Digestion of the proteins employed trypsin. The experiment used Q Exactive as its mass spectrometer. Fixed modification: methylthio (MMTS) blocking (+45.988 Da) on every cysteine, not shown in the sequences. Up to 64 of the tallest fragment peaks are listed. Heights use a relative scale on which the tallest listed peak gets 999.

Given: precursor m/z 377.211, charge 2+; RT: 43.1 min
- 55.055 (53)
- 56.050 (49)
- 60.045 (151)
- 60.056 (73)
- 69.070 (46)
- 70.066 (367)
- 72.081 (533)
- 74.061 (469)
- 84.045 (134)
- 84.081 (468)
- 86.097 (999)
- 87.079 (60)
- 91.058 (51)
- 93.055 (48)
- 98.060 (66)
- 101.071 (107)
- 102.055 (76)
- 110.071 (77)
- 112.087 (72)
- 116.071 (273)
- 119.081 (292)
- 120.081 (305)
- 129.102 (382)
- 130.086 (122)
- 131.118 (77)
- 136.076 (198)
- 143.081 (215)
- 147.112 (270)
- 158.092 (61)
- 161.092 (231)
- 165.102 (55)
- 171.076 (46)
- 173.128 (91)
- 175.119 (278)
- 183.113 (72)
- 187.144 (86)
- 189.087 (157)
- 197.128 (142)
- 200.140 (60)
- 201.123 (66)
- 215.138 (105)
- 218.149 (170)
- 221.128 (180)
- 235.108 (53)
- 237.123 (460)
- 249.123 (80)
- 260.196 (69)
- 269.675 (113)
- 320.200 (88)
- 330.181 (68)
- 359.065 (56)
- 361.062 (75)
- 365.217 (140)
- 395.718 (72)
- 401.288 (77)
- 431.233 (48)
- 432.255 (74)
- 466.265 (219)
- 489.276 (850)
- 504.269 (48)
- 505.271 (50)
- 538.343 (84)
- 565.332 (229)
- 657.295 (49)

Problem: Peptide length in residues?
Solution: Residue count: 7.

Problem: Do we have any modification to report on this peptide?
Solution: Nope.

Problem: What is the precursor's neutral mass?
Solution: 752.407 Da, from (m/z − 1.00728) × 2.

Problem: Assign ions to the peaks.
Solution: 147.112 y1 +K; 218.149 y2 +A; 365.217 y3 +F; 466.265 y4 +T; 565.332 y5 +V; 189.087 b2 +ST; 129.102 y1-H2O; 130.086 y1-NH3; 200.140 y2-H2O; 201.123 y2-NH3; 171.076 b2-H2O; 60.045 a1; 161.092 a2; 72.081 imm V; 74.061 imm T; 84.081 imm K-NH3; 120.081 imm F

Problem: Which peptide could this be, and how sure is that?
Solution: STVTFAK
Est. probability: 99%

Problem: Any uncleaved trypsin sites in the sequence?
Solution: No site was missed.

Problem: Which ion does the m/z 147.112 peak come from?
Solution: The peak at m/z 147.112 comes from y1, that is, the last residue (K), charge 1+.